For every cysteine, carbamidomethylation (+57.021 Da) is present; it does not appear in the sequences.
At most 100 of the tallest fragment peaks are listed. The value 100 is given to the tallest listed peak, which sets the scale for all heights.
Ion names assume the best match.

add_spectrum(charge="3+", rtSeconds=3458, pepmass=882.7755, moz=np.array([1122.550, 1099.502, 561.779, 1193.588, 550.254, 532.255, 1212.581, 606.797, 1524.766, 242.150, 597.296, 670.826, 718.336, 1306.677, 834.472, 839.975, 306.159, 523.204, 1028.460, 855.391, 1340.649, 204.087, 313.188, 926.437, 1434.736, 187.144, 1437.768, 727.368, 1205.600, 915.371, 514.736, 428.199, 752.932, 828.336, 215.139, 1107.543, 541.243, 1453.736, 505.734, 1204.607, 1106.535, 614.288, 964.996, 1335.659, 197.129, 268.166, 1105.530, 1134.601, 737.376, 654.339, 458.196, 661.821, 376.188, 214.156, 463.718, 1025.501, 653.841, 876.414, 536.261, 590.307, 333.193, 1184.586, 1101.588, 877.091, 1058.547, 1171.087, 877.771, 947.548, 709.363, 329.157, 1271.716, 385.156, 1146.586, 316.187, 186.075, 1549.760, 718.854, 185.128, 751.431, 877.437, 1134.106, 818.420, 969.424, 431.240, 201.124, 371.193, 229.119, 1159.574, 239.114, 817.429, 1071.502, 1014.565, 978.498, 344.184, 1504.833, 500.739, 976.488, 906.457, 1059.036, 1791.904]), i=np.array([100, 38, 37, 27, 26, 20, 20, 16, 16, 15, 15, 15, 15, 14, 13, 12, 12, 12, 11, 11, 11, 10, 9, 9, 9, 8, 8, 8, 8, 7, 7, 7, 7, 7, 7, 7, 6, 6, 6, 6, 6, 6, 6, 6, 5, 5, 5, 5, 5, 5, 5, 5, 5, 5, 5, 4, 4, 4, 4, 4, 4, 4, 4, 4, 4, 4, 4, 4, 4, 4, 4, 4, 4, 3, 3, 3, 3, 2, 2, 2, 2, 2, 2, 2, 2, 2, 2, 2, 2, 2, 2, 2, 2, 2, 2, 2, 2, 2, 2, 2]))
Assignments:
y2: 306.159
y4: 532.255
y5: 718.336
y6: 855.391
y6 2+: 428.199
y7: 926.437
y7 2+: 463.718
y8: 1025.501
y9: 1122.550
y9 2+: 561.779
y10: 1193.588
y10 2+: 597.296
y11: 1306.677
y11 2+: 653.841
y12: 1434.736
y21 2+: 1159.574
b3: 329.157
b8: 828.336
b9: 915.371
b9 2+: 458.196
b10: 1028.460
b10 2+: 514.736
b11: 1099.502
b11 2+: 550.254
b12: 1212.581
b12 2+: 606.797
b13: 1340.649
b13 2+: 670.826
b14: 1453.736
b14 2+: 727.368
b15: 1524.766
b18: 1791.904
b19 2+: 964.996
b22 2+: 1171.087
y9-NH3: 1105.530
y12-NH3 2+: 709.363
b10-H2O 2+: 505.734
b11-H2O 2+: 541.243
b13-H2O 2+: 661.821
b14-NH3 2+: 718.854
a11: 1071.502
a12: 1184.586
precursor-NH3 3+: 877.091
int(IA): 185.128
int(PV): 197.129
int(SI): 201.124
int(IQ-CO): 214.156
int(IQ): 242.150
int(APV): 268.166
int(AIQ): 313.188
y11 2+ iso1: 654.339
y9-NH3 iso1: 1106.535
y9-NH3 iso2: 1107.543
Proposed sequence: GDRPTGEDSIAIQLAPVAHWPEMR (prob. 0.99)
PTMs: none
Molecular formula: C115H180N34O36S
Monoisotopic mass: 2645.3020 Da
Precursor error: +1.0 ppm
Matched intensity: 74%
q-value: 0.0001
Source protein: Diphosphomevalonate decarboxylase (PSYICH_LOCUS6226, A0A9P0GBX9)
Residues: 158-181
Protein's organism: Psylliodes chrysocephalus
Observed mass: 2645.305 Da
Stretches of unproven order: G1-R3, P4-D8, P21-E22, M23-R24
Looks chimeric with: TITLEVEASDTIENVK (2+), giving b2 215.139, b3 316.187, y7 818.420, y9 976.488, y11 1204.607

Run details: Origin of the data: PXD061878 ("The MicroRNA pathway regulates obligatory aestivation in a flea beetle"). Material from Psylliodes chrysocephalus was analysed. Experimental condition: material: whole body, adult females (pool of 4). Protein cleavage by trypsin. Peptides were fragmented with HCD and the spectra were recorded on Q Exactive.